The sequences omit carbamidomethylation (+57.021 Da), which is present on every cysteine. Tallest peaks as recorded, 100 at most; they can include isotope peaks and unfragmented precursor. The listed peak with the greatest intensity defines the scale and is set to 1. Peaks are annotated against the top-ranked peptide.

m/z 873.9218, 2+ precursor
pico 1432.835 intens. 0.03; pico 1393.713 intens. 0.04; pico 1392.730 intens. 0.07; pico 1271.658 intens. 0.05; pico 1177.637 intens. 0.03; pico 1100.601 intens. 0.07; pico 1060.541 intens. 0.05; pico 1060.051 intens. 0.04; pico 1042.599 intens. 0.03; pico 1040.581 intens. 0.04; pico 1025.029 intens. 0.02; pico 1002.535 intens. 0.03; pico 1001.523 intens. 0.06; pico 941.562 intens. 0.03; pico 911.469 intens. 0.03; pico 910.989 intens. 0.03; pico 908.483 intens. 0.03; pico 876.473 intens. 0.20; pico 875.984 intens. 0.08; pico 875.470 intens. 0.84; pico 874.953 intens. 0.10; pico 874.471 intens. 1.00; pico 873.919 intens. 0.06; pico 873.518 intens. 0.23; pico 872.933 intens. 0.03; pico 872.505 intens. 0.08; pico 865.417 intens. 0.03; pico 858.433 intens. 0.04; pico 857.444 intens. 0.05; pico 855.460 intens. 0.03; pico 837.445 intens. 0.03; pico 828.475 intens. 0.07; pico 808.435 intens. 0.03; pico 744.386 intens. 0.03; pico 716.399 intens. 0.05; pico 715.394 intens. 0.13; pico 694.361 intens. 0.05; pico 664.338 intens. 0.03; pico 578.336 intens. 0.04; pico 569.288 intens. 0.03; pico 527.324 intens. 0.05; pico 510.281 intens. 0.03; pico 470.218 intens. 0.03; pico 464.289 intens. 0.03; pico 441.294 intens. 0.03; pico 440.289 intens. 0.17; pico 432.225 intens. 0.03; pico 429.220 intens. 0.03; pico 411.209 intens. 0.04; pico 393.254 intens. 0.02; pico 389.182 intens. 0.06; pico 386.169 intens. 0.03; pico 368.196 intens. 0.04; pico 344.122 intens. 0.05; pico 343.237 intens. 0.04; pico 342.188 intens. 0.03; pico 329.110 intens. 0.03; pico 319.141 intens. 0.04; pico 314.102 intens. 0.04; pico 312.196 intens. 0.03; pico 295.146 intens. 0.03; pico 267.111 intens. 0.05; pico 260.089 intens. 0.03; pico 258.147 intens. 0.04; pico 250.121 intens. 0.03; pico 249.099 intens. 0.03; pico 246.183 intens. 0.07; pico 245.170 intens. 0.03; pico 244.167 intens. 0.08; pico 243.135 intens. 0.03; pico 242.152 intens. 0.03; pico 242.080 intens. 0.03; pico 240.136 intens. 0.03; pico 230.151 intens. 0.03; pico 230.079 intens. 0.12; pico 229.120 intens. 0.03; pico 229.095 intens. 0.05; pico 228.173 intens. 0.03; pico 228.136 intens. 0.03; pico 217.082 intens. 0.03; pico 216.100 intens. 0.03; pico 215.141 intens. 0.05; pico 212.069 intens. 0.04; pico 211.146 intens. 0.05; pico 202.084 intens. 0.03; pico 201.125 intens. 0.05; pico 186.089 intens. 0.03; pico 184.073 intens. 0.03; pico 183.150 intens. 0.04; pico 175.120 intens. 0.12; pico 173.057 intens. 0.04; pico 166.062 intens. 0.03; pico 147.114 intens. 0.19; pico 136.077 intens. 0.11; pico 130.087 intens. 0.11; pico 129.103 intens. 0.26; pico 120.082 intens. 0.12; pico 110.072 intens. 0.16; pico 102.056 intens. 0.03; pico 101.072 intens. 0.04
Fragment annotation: y1 = 147.114; y2 = 246.183; y3 = 393.254; y4 = 464.289; y5 = 578.336; y6 = 715.394; y7 = 828.475; y8 = 941.562; y9 = 1042.599; y13++ = 744.386; b2 = 173.057; b3 = 260.089; y1-H2O = 129.103; y1-NH3 = 130.087; y2-H2O = 228.173; b3-H2O = 242.080; b4-H2O = 329.110; prec-NH3++ = 865.417; prec++ = 873.919; internal NAFV = 432.225; internal HNAF = 470.218; immonium E = 102.056; immonium H = 110.072; immonium F = 120.082; y6 isotope = 716.399
ID: DGSSEDNTLIHNAFVK (almost certain)
Calculated monoisotopic mass: 1745.8220 Da
Error: +4.0 ppm
Bonds covered: 11 of 15
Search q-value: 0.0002
Source protein: Mso1p (MSO1, Q5A3M2)
Position in protein: 36-51
Species: Candida albicans

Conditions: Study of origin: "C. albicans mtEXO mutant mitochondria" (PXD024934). Material from Candida albicans was analysed. The study examines how loss of the main mitochondrial RNA-degrading complex (mtEXO) changes the mitochondrial proteome of Candida albicans. Proteins from mitochondria isolated from mutant and control strains were compared by LC-MS/MS. Conditions of this sample: material: isolated mitochondria; extract: FASP trypsin digest. Protein digestion was performed with trypsin. Spectra were recorded on LTQ Orbitrap Elite using HCD fragmentation.